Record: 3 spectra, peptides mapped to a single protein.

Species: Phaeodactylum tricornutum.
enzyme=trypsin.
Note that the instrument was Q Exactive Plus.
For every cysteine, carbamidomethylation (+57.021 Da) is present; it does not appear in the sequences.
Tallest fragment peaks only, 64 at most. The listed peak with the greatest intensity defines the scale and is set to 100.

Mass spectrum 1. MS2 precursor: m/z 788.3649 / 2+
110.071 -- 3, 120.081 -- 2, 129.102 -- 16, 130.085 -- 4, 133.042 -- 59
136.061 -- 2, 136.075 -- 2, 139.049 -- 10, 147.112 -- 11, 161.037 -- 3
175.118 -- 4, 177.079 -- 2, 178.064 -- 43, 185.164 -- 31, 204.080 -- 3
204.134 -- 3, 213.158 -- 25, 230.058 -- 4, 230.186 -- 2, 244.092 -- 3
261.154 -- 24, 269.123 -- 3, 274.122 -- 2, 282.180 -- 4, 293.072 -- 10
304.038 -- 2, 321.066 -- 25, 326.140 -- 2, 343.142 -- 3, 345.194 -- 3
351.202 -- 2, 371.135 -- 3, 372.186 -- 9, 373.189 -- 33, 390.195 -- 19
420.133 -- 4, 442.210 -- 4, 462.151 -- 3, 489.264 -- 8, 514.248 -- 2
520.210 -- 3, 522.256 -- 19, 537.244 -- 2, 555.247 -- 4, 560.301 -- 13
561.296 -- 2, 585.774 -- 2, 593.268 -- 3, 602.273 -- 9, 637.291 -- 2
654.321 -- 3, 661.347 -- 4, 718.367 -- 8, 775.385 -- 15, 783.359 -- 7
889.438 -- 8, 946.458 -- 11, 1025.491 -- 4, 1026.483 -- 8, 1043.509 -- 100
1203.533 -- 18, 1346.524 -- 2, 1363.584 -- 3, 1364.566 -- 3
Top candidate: VLCCPGNGGTAVEGGK
Match probability: 99%
Identified fragments: [(129.102, "y1-18"), (130.085, "y1-17"), (133.042, "immonium C(cam)"), (147.112, "y1"), (185.164, "a2"), (204.134, "y2"), (213.158, "b2"), (244.092, "int(EGG)"), (261.154, "y3"), (269.123, "int(PGN)"), (274.122, "int(LC)"), (293.072, "int(CC-28)"), (321.066, "int(CC)"), (345.194, "a3"), (372.186, "y4-18"), (373.189, "b3"), (390.195, "y4"), (489.264, "y5"), (522.256, "y12(2+)"), (560.301, "y6"), (593.268, "y13-18(2+)"), (602.273, "y13(2+)"), (661.347, "y7"), (718.367, "y8"), (775.385, "y9"), (889.438, "y10"), (946.458, "y11"), (1025.491, "y12-18"), (1026.483, "y12-17"), (1043.509, "y12"), (1203.533, "y13"), (1346.524, "y14-17"), (1363.584, "y14")]

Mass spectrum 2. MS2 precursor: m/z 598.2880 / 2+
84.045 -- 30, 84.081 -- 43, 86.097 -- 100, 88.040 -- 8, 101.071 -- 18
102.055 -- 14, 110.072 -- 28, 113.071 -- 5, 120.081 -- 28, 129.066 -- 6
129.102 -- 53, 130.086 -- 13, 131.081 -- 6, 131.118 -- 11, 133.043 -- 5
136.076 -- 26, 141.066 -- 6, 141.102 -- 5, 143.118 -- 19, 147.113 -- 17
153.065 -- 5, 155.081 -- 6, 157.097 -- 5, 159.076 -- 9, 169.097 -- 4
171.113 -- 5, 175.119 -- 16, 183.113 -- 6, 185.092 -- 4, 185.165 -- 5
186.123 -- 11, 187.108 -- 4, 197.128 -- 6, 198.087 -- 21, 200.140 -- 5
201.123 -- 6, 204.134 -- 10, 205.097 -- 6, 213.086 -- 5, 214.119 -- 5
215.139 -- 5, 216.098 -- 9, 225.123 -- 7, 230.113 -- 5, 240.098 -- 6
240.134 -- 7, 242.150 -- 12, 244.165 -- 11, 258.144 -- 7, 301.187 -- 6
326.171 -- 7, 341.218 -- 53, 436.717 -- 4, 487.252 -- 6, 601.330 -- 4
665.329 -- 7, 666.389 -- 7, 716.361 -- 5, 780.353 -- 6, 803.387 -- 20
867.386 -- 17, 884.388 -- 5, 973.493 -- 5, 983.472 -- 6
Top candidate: ASGLSDTEM(+15.99)LR
Match probability: 99%
Identified fragments: [(84.045, "immonium E-18"), (86.097, "immonium L/I"), (88.040, "immonium D"), (102.055, "immonium E"), (131.081, "a2"), (141.066, "b2-18"), (159.076, "b2"), (175.119, "y1"), (198.087, "b3-18"), (216.098, "b3"), (240.134, "int(SGL-18)"), (258.144, "int(SGL)"), (601.330, "y5-64"), (665.329, "y5"), (716.361, "y6-64"), (780.353, "y6"), (803.387, "y7-64"), (867.386, "y7"), (973.493, "y9-64")]

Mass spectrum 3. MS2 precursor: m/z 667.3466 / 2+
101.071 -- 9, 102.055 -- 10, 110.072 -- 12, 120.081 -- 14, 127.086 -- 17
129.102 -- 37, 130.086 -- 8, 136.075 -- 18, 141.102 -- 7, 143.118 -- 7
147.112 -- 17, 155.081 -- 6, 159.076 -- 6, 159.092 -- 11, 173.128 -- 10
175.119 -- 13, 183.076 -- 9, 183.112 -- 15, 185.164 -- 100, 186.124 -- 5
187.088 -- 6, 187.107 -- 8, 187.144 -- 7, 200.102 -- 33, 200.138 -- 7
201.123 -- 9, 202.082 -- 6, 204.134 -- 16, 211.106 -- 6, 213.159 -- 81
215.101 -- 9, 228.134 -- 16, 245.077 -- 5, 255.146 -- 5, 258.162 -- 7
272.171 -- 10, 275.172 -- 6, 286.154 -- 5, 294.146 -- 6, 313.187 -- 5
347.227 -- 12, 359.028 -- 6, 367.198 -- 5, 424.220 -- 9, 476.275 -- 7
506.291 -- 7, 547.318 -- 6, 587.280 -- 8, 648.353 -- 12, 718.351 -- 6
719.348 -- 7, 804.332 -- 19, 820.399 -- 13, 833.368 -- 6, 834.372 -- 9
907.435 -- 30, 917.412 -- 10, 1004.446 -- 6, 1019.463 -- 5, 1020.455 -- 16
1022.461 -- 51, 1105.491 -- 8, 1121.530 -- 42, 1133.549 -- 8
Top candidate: VLVDSGDTAESLK
Match probability: 99%
Identified fragments: [(102.055, "immonium E"), (129.102, "y1-18"), (130.086, "y1-17"), (147.112, "y1"), (173.128, "int(SL-28)"), (183.112, "int(SL-18)"), (185.164, "a2"), (187.107, "int(VD-28)"), (201.123, "int(SL)"), (213.159, "b2"), (215.101, "int(VD)"), (347.227, "y3"), (476.275, "y4"), (648.353, "y6"), (820.399, "y8"), (907.435, "y9"), (1004.446, "y10-18"), (1022.461, "y10"), (1121.530, "y11")]
Probable co-eluting peptide: INSTLGCYGYGK (2+, m/z 666.82): y2 204.134, b2 228.134, y3 367.198, y4 424.220, y5 587.280, y7 804.332, y8 917.412, y10 1105.491

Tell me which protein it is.
Phosphoribosylformylglycinamidine cyclo-ligase (PHATRDRAFT_47067, B7G2B9).

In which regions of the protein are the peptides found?
VLCCPGNGGTAVEGGK (288-303), VLVDSGDTAESLK (856-868), ASGLSDTEMLR (1175-1185).

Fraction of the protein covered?
They cover 40 of 1237 residues (3%).